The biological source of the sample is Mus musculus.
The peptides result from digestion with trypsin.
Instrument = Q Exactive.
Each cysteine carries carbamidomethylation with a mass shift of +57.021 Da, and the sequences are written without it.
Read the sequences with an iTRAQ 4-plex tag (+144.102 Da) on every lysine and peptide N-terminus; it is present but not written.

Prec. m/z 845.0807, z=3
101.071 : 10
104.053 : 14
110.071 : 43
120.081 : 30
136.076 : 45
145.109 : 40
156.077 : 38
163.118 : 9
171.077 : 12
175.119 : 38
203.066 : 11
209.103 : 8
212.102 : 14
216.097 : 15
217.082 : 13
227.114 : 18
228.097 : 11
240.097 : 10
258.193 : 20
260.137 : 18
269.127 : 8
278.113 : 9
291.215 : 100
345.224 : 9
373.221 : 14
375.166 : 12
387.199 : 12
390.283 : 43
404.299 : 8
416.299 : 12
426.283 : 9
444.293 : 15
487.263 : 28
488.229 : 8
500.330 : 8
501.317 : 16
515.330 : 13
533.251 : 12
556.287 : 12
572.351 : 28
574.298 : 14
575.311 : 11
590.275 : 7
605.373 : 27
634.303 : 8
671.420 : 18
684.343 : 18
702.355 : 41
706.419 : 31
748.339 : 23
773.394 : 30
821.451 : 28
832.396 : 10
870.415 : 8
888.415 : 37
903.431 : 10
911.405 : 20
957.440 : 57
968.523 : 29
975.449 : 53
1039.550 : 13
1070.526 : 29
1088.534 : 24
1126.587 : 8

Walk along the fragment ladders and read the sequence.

Given a precursor m/z of 845.0807 and a charge of 3+, the neutral mass equals 2532.220 Da.

The y-ion series, read from the C-terminus, with a start of 19.018 (water plus a proton):
y1 291.215: +272.197 = K(+144.10)
y2 390.283: +99.068 = V
y4 605.373: +215.090 = possibly N + T, or Q + S (order not shown)
y5 706.419: +101.046 = T
y6 821.451: +115.032 = D
y7 968.523: +147.072 = F
y8 1039.550: +71.027 = A
y9 1126.587: +87.037 = S
From the end of the y ladder to the whole peptide (MH+): 1406.64 = a stretch of undetermined residues

With a proton (1.007) as the starting point, the b ladder from the N-terminus reads:
b1 260.137: +259.130 = D with the terminal +144.10
b2 373.221: +113.084 = L/I
b3 487.263: +114.042 = N
b4 574.298: +87.035 = S
b5 702.355: +128.057 = Q
b6 773.394: +71.039 = A
b7 888.415: +115.021 = D
b8 975.449: +87.034 = S
b9 1088.534: +113.085 = L/I

From b 1088.534, y 1126.587 and the neutral mass: 319.11 = a stretch of undetermined residues

Together the steps give DLNSQADSL{319.11}SAFDT{215.090}VK, with each open stretch written as its mass. I and L are not distinguished.

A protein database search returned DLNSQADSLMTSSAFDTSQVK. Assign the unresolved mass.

Gap 319.11 -> MTS (319.120)
Gap 215.090 -> SQ (215.091)
Peptide mass: 2532.226 Da (calculated).

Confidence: 0.99
Identified fragments: y_1 +K at 291.215; y_2 +V at 390.283; y_4 +SQ at 605.373; y_5 +T at 706.419; y_6 +D at 821.451; y_7 +F at 968.523; y_8 +A at 1039.550; y_9 +S at 1126.587; b_1 +D at 260.137; b_2 +L at 373.221; b_3 +N at 487.263; b_4 +S at 574.298; b_5 +Q at 702.355; b_6 +A at 773.394; b_7 +D at 888.415; b_8 +S at 975.449; b_9 +L at 1088.534; y_3-H2O at 500.330; y_3-NH3 at 501.317; b_4-H2O at 556.287; b_5-H2O at 684.343; b_7-H2O at 870.415; b_8-H2O at 957.440; b_9-H2O at 1070.526; a_2 at 345.224; internal-DS at 203.066; internal-SQ at 216.097; internal-DT at 217.082; immonium Q at 101.071; immonium M at 104.053; immonium F at 120.081; cleaved tag at 145.109